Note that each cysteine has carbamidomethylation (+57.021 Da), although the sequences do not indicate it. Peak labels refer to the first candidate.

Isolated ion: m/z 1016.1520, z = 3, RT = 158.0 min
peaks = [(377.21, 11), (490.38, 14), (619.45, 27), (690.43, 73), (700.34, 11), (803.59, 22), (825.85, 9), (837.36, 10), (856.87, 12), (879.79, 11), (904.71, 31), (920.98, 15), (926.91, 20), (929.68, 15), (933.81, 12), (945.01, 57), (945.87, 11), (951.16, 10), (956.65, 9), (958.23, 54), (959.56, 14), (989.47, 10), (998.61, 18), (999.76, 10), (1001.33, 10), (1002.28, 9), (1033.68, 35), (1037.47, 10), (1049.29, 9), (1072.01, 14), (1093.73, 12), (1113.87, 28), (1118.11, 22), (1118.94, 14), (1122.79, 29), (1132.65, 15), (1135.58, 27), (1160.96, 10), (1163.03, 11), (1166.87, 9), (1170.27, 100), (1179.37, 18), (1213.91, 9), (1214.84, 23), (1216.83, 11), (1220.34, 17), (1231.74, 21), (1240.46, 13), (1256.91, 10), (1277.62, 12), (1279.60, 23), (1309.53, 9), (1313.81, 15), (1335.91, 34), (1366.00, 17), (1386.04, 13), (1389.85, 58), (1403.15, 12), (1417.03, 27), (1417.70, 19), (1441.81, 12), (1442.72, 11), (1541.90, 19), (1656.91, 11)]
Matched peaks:
y3 +TEK	377.21
y4 +L	490.38
y5 +E	619.45
y6 +A	690.43
y7 +L	803.59
y8 +T	904.71
y9 +E	1033.68
y10 +V	1132.65
y20 2+	1163.03
y21 2+ +D	1220.34
y24 2+ +PEL	1389.85
y24 3+	926.91
b11	1313.81
b13 +DI	1541.90
b14 +D	1656.91
b16 2+ +EE	958.23
b18 2+ +VE	1072.01
b19 2+ +T	1122.79
b20 2+ +L	1179.37
b21 2+ +A	1214.84
b23 2+ +EL	1335.91
b17-H2O 2+	998.61
b20-H2O 2+	1170.27
b25-H2O 2+	1441.81
Candidate: [+26.0157]-ELPELDDEFAKDIDEEVETLAELTEK
Conf.: doubtful
Other contenders: none
Precursor neutral mass: 3045.434 Da

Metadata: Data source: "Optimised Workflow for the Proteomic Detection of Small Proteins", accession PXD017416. Organism(s): Bacillus subtilis subsp. subtilis str. 168. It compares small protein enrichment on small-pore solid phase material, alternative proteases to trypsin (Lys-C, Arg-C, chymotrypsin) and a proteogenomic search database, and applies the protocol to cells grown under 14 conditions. Conditions of this sample: strain: 168 trp+; material: cells; extract: trypsin digest; method: LTQ Orbitrap Elite, CID. Proteolysis: trypsin. Fragmented using CID. Fragment tolerance: 0.5 m/z.